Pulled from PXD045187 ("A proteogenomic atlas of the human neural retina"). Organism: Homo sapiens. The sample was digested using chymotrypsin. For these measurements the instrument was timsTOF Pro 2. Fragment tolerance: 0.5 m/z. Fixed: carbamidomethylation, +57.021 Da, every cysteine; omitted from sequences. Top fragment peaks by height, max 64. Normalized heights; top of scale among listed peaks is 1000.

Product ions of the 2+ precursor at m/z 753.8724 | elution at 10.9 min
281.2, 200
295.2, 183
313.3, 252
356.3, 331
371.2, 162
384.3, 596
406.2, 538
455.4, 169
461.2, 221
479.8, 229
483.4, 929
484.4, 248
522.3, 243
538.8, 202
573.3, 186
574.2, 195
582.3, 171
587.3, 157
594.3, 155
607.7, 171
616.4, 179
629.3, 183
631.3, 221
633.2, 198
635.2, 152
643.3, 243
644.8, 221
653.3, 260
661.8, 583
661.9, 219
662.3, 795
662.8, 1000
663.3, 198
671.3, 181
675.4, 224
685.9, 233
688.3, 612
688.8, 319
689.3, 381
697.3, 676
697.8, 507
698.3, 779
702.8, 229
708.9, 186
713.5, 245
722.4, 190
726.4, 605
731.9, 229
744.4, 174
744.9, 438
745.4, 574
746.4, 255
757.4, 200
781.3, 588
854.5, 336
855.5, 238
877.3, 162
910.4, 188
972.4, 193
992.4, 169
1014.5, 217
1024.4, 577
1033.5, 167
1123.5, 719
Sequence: IAKAVNEKSCNCL - 0.99
Calculated mass: 1505.7330 Da
Bonds covered: 9 of 12
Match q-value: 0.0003
Neutral mass: 1505.730 Da
Specificity: one end was not made by the enzyme
Explained peaks: [(406.2, "y3 +NCL"), (653.3, "y5 +SC"), (781.3, "y6 +K"), (910.4, "y7 +E"), (1024.4, "y8 +N"), (1123.5, "y9 +V"), (661.8, "y11^2 +KA"), (697.3, "y12^2 +A"), (313.3, "b3 +IAK"), (384.3, "b4 +A"), (483.4, "b5 +V"), (726.4, "b7 +NE"), (854.5, "b8 +K"), (635.2, "y5-18"), (295.2, "b3-18"), (356.3, "a4"), (455.4, "a5"), (688.3, "b12^2 or y12-18^2"), (744.9, "prec-18^2"), (484.4, "b5 M+1"), (855.5, "b8 M+1")]